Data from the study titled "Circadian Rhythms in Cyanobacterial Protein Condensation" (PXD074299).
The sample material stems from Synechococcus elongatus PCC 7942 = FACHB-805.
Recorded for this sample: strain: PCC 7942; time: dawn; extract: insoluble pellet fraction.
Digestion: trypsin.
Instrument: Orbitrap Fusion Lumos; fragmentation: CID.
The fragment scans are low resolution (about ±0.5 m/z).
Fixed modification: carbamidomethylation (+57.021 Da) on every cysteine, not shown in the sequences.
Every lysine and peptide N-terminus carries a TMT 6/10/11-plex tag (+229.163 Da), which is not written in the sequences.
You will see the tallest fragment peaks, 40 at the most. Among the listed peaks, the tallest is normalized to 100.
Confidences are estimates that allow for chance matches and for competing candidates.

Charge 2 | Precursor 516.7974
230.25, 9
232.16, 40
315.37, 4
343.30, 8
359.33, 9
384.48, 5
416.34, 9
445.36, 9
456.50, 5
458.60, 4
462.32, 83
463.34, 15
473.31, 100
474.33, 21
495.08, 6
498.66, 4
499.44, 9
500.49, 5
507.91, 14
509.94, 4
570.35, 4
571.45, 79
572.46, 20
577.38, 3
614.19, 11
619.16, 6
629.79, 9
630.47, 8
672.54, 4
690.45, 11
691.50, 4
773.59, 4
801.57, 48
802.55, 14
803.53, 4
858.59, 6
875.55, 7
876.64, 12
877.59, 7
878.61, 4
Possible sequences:
  IIDTEGR: very high
PTMs: only the fixed ones
Mass error: -1.1 ppm
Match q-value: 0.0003
Taxon: Synechococcus elongatus
Order not shown by the fragments: none
Assignments:
ion	m/z
y(2)	232.16
y(4)	462.32
y(5)	577.38
y(6)	690.45
b(1)	343.30
b(2)	456.50
b(3)	571.45
b(4)	672.54
b(5)	801.57
b(6)	858.59
y(4)-NH3	445.36
a(1)	315.37
a(5)	773.59
p-H2O²⁺	507.91
y(4) 13C	463.34
b(3) 13C	572.46
y(6) 13C	691.50
b(5) 13C	802.55